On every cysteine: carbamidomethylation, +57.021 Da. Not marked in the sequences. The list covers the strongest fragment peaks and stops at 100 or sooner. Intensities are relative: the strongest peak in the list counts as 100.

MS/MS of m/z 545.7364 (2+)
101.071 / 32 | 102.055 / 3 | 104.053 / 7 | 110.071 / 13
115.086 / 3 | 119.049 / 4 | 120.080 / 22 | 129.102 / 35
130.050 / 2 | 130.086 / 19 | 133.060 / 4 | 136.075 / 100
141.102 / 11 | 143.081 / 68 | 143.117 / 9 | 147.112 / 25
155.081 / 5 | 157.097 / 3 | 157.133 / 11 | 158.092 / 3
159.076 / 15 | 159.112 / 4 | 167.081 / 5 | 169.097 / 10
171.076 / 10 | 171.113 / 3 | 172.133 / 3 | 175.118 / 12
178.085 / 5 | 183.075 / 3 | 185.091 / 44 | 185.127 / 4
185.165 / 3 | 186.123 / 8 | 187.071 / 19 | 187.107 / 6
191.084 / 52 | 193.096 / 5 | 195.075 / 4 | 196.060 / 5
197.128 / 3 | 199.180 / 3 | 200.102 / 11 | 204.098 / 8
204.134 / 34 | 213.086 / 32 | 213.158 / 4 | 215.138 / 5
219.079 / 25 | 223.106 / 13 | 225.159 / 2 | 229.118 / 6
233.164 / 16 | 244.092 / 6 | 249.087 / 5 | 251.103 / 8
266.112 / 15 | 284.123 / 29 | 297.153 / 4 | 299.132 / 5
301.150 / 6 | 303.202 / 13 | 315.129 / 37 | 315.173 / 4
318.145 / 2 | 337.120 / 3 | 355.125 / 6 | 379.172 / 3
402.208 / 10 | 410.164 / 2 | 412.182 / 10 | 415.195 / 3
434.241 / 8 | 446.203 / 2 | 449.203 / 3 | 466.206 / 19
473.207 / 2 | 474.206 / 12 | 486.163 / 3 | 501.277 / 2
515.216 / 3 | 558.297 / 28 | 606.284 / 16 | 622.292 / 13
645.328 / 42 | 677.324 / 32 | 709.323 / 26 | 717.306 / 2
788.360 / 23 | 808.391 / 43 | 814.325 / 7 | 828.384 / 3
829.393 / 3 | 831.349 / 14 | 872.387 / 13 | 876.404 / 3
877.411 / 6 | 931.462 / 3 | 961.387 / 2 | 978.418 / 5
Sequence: SMYSGVSGM(+15.99)R (confidence 99%)
Mods: oxidation on M9
Monoisotopic mass: 1089.4583 Da
Explained intensity: 32%
Bonds covered: 6 of 9
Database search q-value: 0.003
Neutral mass: 1089.458 Da
Peak annotations: 136.075 (immonium Y) | 191.084 (a2) | 808.391 (y8-CH4SO) | 645.328 (y7-CH4SO) | 558.297 (y6-CH4SO) | 709.323 (y7) | 219.079 (b2) | 466.206 (y4) | 872.387 (y8) | 622.292 (y6) | 175.118 (y1) | 402.208 (y4-CH4SO) | 104.053 (immonium M) | 301.150 (GVSG internal) | 315.173 (y3-CH4SO) | 379.172 (y3) | 158.092 (y1-NH3) | 501.277 (y5-CH4SO)

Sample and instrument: The proteins were cleaved with trypsin. Measured on Q Exactive. Peaks come from MaxQuant's processed lists, in which most multiply charged fragments are given as 1+.